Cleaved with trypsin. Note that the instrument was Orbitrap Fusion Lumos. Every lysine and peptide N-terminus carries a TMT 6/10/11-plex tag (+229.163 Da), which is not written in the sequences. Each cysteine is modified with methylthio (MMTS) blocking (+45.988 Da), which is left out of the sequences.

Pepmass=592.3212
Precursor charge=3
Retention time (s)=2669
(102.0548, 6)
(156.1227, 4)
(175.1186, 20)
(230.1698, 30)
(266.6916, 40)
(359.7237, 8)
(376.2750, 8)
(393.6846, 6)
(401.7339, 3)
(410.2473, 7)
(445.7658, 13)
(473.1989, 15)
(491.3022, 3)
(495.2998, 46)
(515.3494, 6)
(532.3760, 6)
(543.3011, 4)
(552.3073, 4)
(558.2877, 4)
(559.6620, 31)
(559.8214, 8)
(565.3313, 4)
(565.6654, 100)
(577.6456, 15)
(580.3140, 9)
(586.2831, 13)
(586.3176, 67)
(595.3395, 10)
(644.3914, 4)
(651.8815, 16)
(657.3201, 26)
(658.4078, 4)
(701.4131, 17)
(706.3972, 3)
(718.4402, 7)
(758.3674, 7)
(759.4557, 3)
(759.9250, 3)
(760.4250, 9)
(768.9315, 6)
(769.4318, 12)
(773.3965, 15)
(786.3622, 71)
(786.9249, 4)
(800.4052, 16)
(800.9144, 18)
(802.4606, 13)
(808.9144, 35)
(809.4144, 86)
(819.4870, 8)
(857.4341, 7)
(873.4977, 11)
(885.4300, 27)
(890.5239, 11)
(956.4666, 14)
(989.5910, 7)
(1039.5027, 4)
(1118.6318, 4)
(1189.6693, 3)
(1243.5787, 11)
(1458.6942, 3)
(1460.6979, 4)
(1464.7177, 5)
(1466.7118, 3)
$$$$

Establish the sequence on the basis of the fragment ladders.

Since the precursor at m/z 592.3212 has charge 3+, its neutral mass is 1773.942 Da.

Beginning at water plus a proton (19.018), read the y ions from the C-terminus:
y1 175.1186: +156.1008 = R
y2 532.3760: +357.2574 = K(+229.16)
y ion 718.4402: +186.0642 = a gap, perhaps W, or A + D, or E + G
y ion 819.4870: +101.0468 = T
y ion 890.5239: +71.0369 = A
y ion 989.5910: +99.0671 = V
y ion 1118.6318: +129.0408 = E
y ion 1189.6693: +71.0375 = A
End of the y ladder to MH+: 585.28 = an unresolved gap

b ladder from the N-terminus, baseline proton = 1.007:
b1 473.1989: +472.1916 = Y(+79.97) with the terminal +229.16
b2 586.2831: +113.0842 = L/I
b3 657.3201: +71.0370 = A
b4 786.3622: +129.0421 = E
b5 885.4300: +99.0678 = V
b6 956.4666: +71.0366 = A
b ion 1243.5787: +287.1121 = a gap, perhaps T + W
From: last b ion; to: whole peptide (MH+ - H2O); difference: 513.36 = a gap, perhaps K(+229.16) + R

What the steps support is Y[Phospho]LAEVAT<186.0642>KR; they leave the rest open. L stands for leucine or isoleucine, which have the same mass.

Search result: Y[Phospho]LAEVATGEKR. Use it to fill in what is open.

Gap 186.0642 -> GE (186.064)
Calculated mass 1773.943 Da; observed 1773.942 Da.

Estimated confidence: very high, 99%
Fragment annotation: b4 = 786.36, precursor-H2O 3+ = 586.32, y7 2+ = 495.30, y2 2+ = 266.69, precursor-H3PO4 3+ = 559.66, cleaved tag = 230.17, b5 = 885.43, b3 = 657.32, y1 = 175.12, b10 2+ = 800.91, y4-NH3 = 701.41, y10 2+ = 651.88, b1 = 473.20, b6 = 956.47, b2 = 586.28, y5-NH3 = 802.46, y6 2+ = 445.77, y6 = 890.52, b9 = 1243.58, y6-NH3 = 873.50, y9 2+ = 595.34, y8 2+ = 559.82, y5 = 819.49, y4 2+ = 359.72, a4 = 758.37, a5 = 857.43, y5 2+ = 410.25, y4 = 718.44, y7 = 989.59, y2 = 532.38, y2-NH3 = 515.35, immonium E = 102.05, b7-H2O = 1039.50, y3-NH3 = 644.39, y8 = 1118.63, a2 = 558.29, y9 = 1189.67, y5-NH3 2+ = 401.73